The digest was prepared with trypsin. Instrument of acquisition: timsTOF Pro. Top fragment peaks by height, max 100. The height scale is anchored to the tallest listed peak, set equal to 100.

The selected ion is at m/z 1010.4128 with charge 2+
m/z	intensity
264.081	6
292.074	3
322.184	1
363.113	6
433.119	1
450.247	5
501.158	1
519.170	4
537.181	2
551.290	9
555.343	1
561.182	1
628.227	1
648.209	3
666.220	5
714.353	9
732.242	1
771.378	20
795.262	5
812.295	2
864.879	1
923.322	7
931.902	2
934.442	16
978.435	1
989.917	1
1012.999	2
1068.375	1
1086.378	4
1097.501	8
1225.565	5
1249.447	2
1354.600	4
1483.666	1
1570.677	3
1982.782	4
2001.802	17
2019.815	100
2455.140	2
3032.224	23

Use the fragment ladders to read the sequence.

The precursor's neutral mass is 2018.811 Da, given m/z 1010.4128 and charge 2+.

The y-ion series, read from the C-terminus, with a start of 19.018 (water plus a proton):
y2 322.184: +303.166 = possibly F + R
y(n) 450.247: +128.063 = possibly Q, or A + G
y(n) 551.290: +101.043 = T
y(n) 714.353: +163.063 = Y
y(n) 771.378: +57.025 = G
y(n) 934.442: +163.064 = Y
y(n) 1097.501: +163.059 = Y
y(n) 1225.565: +128.064 = Q
y(n) 1354.600: +129.035 = E
y(n) 1570.677: +216.077 = possibly D + T, or E + S
Gap from the last y ion to MH+: 449.14 = a gap of unknown composition

Beginning at a proton (1.007), read the b ions from the N-terminus:
b2 292.074: +291.067 = possibly C(+57.02) + M
b3 363.113: +71.039 = A
b5 537.181: +174.068 = a mass that would fit S + S
b6 666.220: +129.039 = E
b7 795.262: +129.042 = E
b8 923.322: +128.060 = Q
b9 1086.378: +163.056 = Y
b10 1249.447: +163.069 = Y

b 363.113 plus y 1570.677 differs from the neutral mass plus two protons by 87.04 = S
b 537.181 plus y 1570.677 differs from the neutral mass plus two protons by 87.03 = S

That gives (291.067 Da)ASSEEQYYGYT(128.063 Da)(303.166 Da); these steps do not settle the rest.

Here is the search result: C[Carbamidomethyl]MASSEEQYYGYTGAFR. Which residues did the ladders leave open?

C[Carbamidomethyl]M accounts for the 291.067 gap (calc. 291.071).
GA accounts for the 128.063 gap (calc. 128.059).
FR accounts for the 303.166 gap (calc. 303.170).
Calculated mass 2018.814 Da; observed 2018.811 Da.

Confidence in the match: 0.99
Explained peaks: 264.081 (a2); 292.074 (b2); 322.184 (y2); 363.113 (b3); 450.247 (y4); 519.170 (b5-H2O); 537.181 (b5); 551.290 (y5); 648.209 (b6-H2O); 666.220 (b6); 714.353 (y6); 771.378 (y7); 795.262 (b7); 864.879 (y15++); 923.322 (b8); 934.442 (y8); 1068.375 (b9-H2O); 1086.378 (b9); 1097.501 (y9); 1225.565 (y10); 1249.447 (b10); 1354.600 (y11); 1483.666 (y12); 1570.677 (y13); 2019.815 (prec)